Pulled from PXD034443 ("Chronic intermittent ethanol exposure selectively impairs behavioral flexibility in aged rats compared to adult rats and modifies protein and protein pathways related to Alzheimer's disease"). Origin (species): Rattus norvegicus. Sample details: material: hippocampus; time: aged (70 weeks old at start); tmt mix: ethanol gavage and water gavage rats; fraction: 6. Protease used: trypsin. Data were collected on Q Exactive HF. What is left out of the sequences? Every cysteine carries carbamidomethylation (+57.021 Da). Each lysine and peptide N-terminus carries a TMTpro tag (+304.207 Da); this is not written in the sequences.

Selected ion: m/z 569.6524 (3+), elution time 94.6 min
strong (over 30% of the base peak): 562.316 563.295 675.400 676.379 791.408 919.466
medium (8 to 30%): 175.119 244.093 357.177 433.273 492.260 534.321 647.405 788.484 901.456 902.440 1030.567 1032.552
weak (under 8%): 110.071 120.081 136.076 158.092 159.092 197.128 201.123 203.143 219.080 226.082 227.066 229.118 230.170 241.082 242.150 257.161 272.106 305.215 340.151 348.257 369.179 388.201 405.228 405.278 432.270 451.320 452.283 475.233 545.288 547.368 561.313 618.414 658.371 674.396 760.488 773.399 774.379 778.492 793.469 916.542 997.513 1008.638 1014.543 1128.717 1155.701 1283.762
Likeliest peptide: QEIIQDLASMVR
ID confidence: almost certain, 99%
PTMs: only the fixed ones | Chemical formula: C67[13C]7H128N18[15N]2O23S | Monoisotopic mass: 1705.9357 Da | Intensity explained: 85% | Cleavages seen: 10 of 11 | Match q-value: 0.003
Ions assigned:
b(2)	562.316
b(3)	675.400
y(7)	791.408
y(8)	919.466
y(5)	563.295
y(6)	676.379
b(1)	433.273
b(4)	788.484
y(4)	492.260
a(3)	647.405
y(8)-NH3	902.440
y(9)	1032.552
y(1)	175.119
y(8)-H2O	901.456
a(2)	534.321
int(QD)	244.093
int(IQD)	357.177
cleaved tag	305.215
y(2)-NH3	257.161
y(3)	405.228
int(IQ)	242.150
int(DL-CO)	201.123
a(4)	760.488
b(2)-NH3	545.288
y(3)-NH3	388.201
int(SM)	219.080
y(1)-NH3	158.092
b(5)	916.542
y(4)-NH3	475.233
a(1)	405.278
y(7)-NH3	774.379
b(6)-NH3	1014.543
y(7)-H2O	773.399
int(DL)	229.118
b(3)-NH3	658.371